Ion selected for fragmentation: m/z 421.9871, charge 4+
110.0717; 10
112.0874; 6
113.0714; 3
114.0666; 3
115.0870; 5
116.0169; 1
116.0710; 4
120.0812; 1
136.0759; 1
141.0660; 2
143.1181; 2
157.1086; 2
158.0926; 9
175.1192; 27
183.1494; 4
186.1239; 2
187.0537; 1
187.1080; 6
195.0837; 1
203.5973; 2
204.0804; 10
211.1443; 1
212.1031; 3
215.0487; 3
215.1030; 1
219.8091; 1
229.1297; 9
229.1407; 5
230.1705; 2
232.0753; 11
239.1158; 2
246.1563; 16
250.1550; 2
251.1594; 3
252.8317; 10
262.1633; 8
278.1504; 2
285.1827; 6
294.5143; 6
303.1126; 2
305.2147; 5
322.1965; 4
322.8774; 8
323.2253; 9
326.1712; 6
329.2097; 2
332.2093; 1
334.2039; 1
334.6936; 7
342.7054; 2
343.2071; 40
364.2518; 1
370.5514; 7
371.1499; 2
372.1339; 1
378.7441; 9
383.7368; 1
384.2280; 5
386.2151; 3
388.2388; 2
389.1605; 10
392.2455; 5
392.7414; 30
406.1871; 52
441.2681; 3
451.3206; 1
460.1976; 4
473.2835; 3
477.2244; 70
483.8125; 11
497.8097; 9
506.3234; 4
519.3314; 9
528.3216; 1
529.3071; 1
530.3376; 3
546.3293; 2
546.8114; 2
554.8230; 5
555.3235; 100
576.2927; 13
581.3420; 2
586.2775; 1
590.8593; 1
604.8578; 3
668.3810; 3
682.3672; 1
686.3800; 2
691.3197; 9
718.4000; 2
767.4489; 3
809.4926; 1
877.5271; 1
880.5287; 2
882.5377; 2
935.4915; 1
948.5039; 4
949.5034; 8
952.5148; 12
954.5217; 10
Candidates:
1. [TMTpro]-SHRVPLDVAC[Carbamidomethyl]AR (confidence 0.99)
Formula: C65[13C]7H122N22[15N]2O20S
Theoretical neutral mass: 1683.9163 Da
Precursor error: +1.7 ppm
Explained intensity: 74%
Species: Homo sapiens
Labelled peaks: immonium H 110.0717, immonium R-NH3 112.0874, y1-H2O 157.1086, y1-NH3 158.0926, y1 175.1192, int. PL-CO 183.1494, int. DV-CO 187.1080, y3-NH3++ 195.0837, y3++ 203.5973, int. AC[Carbamidomethyl]-CO 204.0804, int. PL 211.1443, int. DV 215.1030, y2-NH3 229.1297, b3+++ 229.1407, int. AC[Carbamidomethyl] 232.0753, y4++ 239.1158, y2 246.1563, b4+++ 262.1633, b5+++ 294.5143, int. AC[Carbamidomethyl]A 303.1126, whole tag 305.2147, int. PLD 326.1712, b6+++ 332.2093, b3-H2O++ 334.2039, b3-NH3++ 334.6936, b3++ 343.2071, a1 364.2518, b7+++ 370.5514, b4-H2O++ 383.7368, b4-NH3++ 384.2280, y10+++ 386.2151, y3-NH3 389.1605, b1 392.2455, b4++ 392.7414, y3 406.1871, b5++ 441.2681, y4-NH3 460.1976, y4 477.2244, b6++ 497.8097, b2 529.3071, b7-NH3++ 546.8114, b7++ 555.3235, y5 576.2927, b8++ 604.8578, b3-NH3 668.3810, y6 691.3197, b4-NH3 767.4489

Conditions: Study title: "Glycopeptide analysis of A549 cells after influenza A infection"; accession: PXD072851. Experimental condition: organism: Homo sapiens; influenza A virus; strain: A549; material: cells; fraction: F13. Protease for the digest: trypsin. The technique used to fragment the peptides was HCD.